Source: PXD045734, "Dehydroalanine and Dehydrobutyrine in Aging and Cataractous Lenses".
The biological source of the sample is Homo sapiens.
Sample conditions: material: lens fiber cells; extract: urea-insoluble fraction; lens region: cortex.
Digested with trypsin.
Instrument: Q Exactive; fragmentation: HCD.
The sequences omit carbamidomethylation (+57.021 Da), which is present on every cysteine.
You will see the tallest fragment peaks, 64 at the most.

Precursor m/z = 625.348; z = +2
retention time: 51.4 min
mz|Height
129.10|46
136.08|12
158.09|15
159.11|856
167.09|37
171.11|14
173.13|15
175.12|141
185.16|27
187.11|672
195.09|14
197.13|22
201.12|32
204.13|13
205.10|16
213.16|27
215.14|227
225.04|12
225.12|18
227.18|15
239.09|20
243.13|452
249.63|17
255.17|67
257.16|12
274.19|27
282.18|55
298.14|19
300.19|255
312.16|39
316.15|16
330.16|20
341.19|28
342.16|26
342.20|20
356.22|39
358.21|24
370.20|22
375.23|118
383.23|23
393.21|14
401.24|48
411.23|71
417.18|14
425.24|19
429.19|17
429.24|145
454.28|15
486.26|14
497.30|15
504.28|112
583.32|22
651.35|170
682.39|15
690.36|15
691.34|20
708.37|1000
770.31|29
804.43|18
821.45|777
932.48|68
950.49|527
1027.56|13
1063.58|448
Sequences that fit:
1. SVLELGFETVR	99%
PTMs: none | Chemical formula: C56H92N14O18 | Bond coverage: 9 of 10 | Protein: Beta-crystallin A4 (CRYBA4, P53673) | Species: Homo sapiens | Termini: one end was not made by the enzyme | Stretches of unproven order: S1-V2
Annotation: {"175.12": "y1 +R", "274.19": "y2 +V", "375.23": "y3 +T", "504.28": "y4 +E", "651.35": "y5 +F", "708.37": "y6 +G", "821.45": "y7 +L", "411.23": "y7^2", "950.49": "y8 +E", "1063.58": "y9 +L", "187.11": "b2 +SV", "300.19": "b3 +L", "429.24": "b4 +E", "158.09": "y1-NH3", "257.16": "y2-NH3", "358.21": "y3-NH3", "486.26": "y4-H2O", "690.36": "y6-H2O", "691.34": "y6-NH3", "804.43": "y7-NH3", "932.48": "y8-H2O", "282.18": "b3-H2O", "159.11": "a2", "401.24": "a4", "171.11": "LG internal", "173.13": "TV-CO internal", "185.16": "VL-CO internal", "201.12": "TV internal", "205.10": "GF internal", "213.16": "VL internal", "215.14": "LE-CO internal", "225.12": "LE-H2O internal", "243.13": "LE internal", "312.16": "ETV-H2O internal", "330.16": "ETV internal", "342.20": "VLE internal", "356.22": "LEL internal"}